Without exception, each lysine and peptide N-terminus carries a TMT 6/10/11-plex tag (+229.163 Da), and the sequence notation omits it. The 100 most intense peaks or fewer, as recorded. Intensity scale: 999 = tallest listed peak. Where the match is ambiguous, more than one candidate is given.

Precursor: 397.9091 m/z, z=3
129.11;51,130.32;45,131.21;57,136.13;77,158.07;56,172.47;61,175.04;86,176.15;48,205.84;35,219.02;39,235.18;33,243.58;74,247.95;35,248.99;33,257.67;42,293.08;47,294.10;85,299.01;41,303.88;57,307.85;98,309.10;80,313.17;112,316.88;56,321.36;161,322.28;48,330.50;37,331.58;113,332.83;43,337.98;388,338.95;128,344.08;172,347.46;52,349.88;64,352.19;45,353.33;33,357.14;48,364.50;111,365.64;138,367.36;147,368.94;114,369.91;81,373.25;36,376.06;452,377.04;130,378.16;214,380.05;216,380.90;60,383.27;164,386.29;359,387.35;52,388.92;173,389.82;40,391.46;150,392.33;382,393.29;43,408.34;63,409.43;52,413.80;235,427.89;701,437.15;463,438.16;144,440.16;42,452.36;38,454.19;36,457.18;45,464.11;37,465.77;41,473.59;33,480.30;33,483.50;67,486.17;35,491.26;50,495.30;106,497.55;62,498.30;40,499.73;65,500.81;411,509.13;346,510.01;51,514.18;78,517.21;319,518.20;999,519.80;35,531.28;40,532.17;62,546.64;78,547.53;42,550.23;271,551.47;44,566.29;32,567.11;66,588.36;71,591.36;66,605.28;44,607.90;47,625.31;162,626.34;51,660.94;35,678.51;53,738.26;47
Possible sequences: {"RQQLVYR": "highly likely"}
Elemental formula: C50[13C]4H91N16[15N]O13; Calculated monoisotopic mass: 1190.7087 Da; Explained intensity: 29%; Taxon: Homo sapiens
Interpreted peaks:
175.04	y1
337.98	y2
378.16	b4++
386.29	b1
387.35	b1 M+1
427.89	b5++
437.15	y3
438.16	y3 M+1
509.13	b6++
514.18	b2
550.23	y4
625.31	b3-NH3
626.34	b3-NH3 M+1

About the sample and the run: The sample derives from Homo sapiens. Peptides were generated by digestion with trypsin. The fragmentation method was CID, and the measurements were made on LTQ Orbitrap. Fragment tolerance: 0.5 m/z.